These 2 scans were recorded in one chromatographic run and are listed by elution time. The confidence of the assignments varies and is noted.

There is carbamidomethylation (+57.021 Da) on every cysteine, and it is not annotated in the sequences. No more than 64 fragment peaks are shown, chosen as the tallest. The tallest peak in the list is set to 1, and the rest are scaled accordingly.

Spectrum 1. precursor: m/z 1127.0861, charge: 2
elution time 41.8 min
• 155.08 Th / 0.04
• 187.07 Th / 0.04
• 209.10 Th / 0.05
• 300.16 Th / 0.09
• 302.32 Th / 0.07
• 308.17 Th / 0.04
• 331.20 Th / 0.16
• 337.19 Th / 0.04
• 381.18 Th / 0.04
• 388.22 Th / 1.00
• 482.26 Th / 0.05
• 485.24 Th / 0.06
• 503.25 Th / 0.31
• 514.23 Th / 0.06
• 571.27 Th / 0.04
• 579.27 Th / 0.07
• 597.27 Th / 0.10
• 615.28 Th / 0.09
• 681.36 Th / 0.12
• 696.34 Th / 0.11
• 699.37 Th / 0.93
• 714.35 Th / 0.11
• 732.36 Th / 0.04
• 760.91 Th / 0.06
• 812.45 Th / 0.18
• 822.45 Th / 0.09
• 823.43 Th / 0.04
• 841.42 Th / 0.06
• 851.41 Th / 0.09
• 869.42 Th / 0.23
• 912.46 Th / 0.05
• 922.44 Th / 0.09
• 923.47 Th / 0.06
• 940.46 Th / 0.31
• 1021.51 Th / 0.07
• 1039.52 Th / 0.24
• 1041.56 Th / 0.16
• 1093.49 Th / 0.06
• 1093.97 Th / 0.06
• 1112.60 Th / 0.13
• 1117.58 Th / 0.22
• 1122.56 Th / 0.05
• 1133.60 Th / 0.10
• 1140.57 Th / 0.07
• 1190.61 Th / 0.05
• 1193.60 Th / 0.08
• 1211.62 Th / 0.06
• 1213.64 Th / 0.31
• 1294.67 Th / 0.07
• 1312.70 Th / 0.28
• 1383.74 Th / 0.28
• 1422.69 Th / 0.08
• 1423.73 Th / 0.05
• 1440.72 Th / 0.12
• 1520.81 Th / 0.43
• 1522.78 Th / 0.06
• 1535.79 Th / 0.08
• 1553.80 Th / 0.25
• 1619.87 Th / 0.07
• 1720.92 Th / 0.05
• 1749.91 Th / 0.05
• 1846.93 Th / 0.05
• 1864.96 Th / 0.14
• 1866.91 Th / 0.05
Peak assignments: 331.20 y3, 388.22 y4, 503.25 y5, 699.37 y7, 812.45 y8, 1041.56 y10, 1112.60 y11, 1213.64 y12, 1312.70 y13, 1383.74 y14, 1520.81 y15, 760.91 y15 2+, 1619.87 y16, 1720.92 y17, 187.07 b2, 300.16 b3, 732.36 b7, 869.42 b8, 940.46 b9, 1039.52 b10, 1140.57 b11, 1211.62 b12, 1440.72 b14, 1553.80 b15, 1749.91 b17, 1864.96 b18, 485.24 y5-H2O, 681.36 y7-H2O, 514.23 b5-H2O, 615.28 b6-H2O, 714.35 b7-H2O, 851.41 b8-H2O, 922.44 b9-H2O, 1021.51 b10-H2O, 1122.56 b11-H2O, 1193.60 b12-H2O, 1422.69 b14-H2O, 1535.79 b15-H2O, 1846.93 b18-H2O, 912.46 a9, 1117.58 p-H2O 2+, 155.08 internal GP, 209.10 internal HA, 308.17 internal VHA
Candidate peptides:
1. EGLMTTVHAVTATQLPVDGPSK picked at isotope +1 99%
Cleavages seen: 15 of 21 | Protein: Glyceraldehyde-3-phosphate dehydrogenase (QR46_3453, A0A132NR14) | Organism: Giardia duodenalis

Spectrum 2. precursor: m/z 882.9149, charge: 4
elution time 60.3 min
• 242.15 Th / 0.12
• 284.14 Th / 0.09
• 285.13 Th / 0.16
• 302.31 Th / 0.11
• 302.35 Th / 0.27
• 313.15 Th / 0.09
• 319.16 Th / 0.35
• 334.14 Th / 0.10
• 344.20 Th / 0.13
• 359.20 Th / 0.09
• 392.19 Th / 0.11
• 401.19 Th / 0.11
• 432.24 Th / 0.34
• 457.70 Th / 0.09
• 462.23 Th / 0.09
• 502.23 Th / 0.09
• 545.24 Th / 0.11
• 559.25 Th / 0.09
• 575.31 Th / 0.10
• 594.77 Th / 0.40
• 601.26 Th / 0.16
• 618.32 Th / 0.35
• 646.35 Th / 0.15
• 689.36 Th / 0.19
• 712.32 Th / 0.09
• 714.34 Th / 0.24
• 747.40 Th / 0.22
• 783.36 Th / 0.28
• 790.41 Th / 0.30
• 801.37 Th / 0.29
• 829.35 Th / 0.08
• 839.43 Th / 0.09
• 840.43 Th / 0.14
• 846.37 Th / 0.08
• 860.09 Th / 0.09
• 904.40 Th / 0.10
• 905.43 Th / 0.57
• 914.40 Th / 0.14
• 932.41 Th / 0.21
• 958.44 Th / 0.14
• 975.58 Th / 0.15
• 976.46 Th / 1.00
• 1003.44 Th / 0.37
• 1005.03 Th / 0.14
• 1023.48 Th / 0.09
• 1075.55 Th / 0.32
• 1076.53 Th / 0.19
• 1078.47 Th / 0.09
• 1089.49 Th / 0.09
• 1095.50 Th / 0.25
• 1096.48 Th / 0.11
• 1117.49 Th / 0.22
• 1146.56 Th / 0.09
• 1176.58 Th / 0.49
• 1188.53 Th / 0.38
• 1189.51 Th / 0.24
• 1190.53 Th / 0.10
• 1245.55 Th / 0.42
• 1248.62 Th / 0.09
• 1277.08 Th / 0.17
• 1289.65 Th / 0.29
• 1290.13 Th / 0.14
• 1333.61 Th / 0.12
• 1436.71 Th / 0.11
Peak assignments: 319.16 y3, 432.24 y4, 618.32 y5, 689.36 y6, 790.41 y7, 905.43 y8, 976.46 y9, 1075.55 y10, 1176.58 y11, 285.13 b2, 601.26 b5, 714.34 b6, 801.37 b7, 401.19 b7 2+, 932.41 b8, 1003.44 b9, 502.23 b9 2+, 1117.49 b10, 559.25 b10 2+, 1188.53 b11, 594.77 b11 2+, 1245.55 b12, 1290.13 y25-NH3 2+, 783.36 b7-H2O, 392.19 b7-H2O 2+, 914.40 b8-H2O, 457.70 b8-H2O 2+, 1089.49 a10, 313.15 internal PNT
Candidate peptides:
1. HFVGCLSMANAGPNTN(+0.98)GSQFFLTVADTAWLDGK picked at isotope +1 70%
2. HFVGCLSMANAGPN(+0.98)TNGSQFFLTVADTAWLDGK picked at isotope +1 10%
Protein: Peptidyl-prolyl cis-trans isomerase (QR46_1148, A0A132NXR4) | Organism: Giardia duodenalis

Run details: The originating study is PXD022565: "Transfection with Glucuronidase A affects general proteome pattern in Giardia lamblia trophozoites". The sample analysed here came from Giardia duodenalis assemblage B. Recorded for this sample: strain: WBC6; material: trophozoites; genotype: wild type (untransfected); medium: modified TYI-S-33. Enzymatic digestion was performed using trypsin. MS instrument: Q Exactive HF | fragmentation: HCD.